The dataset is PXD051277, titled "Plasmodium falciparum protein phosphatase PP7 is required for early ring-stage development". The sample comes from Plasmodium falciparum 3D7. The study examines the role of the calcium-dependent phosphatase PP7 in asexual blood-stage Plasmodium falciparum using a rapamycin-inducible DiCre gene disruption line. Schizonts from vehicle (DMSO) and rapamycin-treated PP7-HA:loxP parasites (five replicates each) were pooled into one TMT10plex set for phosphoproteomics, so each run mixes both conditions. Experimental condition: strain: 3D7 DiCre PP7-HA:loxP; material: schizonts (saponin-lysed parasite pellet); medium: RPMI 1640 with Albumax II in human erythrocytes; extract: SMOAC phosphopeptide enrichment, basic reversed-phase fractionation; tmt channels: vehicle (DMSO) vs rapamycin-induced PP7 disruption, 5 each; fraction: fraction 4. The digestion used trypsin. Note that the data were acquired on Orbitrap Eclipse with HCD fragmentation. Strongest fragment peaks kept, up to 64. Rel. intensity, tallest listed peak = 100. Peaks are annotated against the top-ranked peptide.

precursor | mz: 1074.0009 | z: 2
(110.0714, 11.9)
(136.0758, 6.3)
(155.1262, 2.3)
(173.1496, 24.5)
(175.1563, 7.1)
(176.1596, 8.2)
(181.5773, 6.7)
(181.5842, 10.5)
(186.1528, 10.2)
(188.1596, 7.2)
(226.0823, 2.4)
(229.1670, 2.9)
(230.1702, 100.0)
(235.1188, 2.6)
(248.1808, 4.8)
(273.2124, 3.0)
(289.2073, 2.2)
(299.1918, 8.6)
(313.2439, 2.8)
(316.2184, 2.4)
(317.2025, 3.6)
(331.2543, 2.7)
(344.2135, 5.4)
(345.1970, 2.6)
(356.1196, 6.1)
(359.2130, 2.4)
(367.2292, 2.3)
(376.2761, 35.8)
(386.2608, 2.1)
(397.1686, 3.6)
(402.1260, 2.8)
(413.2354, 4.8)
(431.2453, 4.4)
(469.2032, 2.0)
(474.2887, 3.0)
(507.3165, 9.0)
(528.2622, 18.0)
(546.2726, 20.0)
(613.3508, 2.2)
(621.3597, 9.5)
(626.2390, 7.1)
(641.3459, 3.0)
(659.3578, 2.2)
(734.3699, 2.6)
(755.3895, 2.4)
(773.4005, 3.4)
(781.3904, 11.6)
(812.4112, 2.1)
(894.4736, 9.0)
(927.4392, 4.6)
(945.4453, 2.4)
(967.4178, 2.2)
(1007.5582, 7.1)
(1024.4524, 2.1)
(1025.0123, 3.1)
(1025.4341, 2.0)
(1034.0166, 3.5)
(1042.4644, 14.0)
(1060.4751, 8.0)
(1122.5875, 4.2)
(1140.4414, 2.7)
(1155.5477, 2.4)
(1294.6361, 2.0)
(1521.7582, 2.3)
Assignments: y1 +K[TMT6plex] = 376.2761, y2 +M = 507.3165, y3 +N = 621.3597, y4 +C[Carbamidomethyl] = 781.3904, y5 +L = 894.4736, y6 +I = 1007.5582, y7 +D = 1122.5875, y9 +GD = 1294.6361, y11 +IN = 1521.7582, b1 +[TMT6plex]-S[Phospho] = 397.1686, b3 +ND = 626.2390, b8 = 1140.4414, b2-H3PO4 = 413.2354, b3-H3PO4 = 528.2622, b4-H3PO4 = 641.3459, b5-H3PO4 = 755.3895, b6-H3PO4 = 812.4112, b7-H3PO4 = 927.4392, b8-H3PO4 = 1042.4644, b9-H3PO4 = 1155.5477, parent-H3PO4++ = 1025.0123, int. NGDD = 402.1260, tag ion = 230.1702
Peptide candidates:
* [TMT6plex]-S[Phospho]NDINGDDILC[Carbamidomethyl]NMK[TMT6plex] | 99%
Elemental formula: C79[13C]8H146N21[15N]2O33PS2
Calculated mass: 2145.9842 Da
Error: +1.4 ppm
Share of listed intensity explained: 55%
Bond coverage: 10 of 13
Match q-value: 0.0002
From protein: Putative histone-lysine N-methyltransferase 1 (SET1, C6KTD2)
Position in protein: 3516-3529
Species: Plasmodium falciparum
Precursor neutral mass: 2145.987 Da